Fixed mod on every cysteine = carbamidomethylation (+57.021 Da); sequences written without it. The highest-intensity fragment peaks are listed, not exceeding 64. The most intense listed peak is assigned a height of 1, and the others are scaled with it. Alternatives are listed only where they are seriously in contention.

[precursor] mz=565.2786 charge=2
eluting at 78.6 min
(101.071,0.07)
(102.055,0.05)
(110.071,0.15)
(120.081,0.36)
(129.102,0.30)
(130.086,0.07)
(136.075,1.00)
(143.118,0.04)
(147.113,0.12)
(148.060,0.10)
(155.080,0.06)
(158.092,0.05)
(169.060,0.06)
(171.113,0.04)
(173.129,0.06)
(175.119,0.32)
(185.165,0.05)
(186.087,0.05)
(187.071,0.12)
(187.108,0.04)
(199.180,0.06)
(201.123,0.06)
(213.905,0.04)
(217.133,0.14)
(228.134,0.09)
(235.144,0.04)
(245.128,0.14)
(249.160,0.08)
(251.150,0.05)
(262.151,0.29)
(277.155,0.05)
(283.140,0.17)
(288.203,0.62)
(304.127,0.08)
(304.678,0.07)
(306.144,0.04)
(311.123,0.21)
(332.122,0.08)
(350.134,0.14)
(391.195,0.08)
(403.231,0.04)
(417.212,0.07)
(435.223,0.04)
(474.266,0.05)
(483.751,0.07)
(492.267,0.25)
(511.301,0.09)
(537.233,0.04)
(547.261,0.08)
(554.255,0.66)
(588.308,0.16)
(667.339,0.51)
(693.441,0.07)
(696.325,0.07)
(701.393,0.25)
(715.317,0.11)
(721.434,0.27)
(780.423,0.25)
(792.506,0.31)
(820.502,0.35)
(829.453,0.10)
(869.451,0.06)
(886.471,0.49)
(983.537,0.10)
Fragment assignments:
| m/z | ion |
|---|---|
| 102.055 | a1 |
| 136.075 | immonium Y |
| 158.092 | y1-NH3 |
| 169.060 | b2-H2O |
| 175.119 | y1 |
| 187.071 | b2 |
| 262.151 | y2 |
| 332.122 | b3-H2O |
| 350.134 | b3 |
| 391.195 | y3 |
| 537.233 | y4-NH3 |
| 554.255 | y4 |
| 667.339 | y5 |
| 780.423 | y6 |
Peptide: Q(deam)GYLIYESR 0.98
Calculated monoisotopic mass: 1128.5451 Da | Error: -2.2 ppm | Bonds covered: 7 of 8 | Neutral mass: 1128.543 Da

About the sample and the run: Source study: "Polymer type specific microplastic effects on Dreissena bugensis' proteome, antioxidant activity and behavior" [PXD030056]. Organism of origin: Dreissena rostriformis bugensis. The peptides come from proteins digested with trypsin. The data come from Q Exactive HF-X.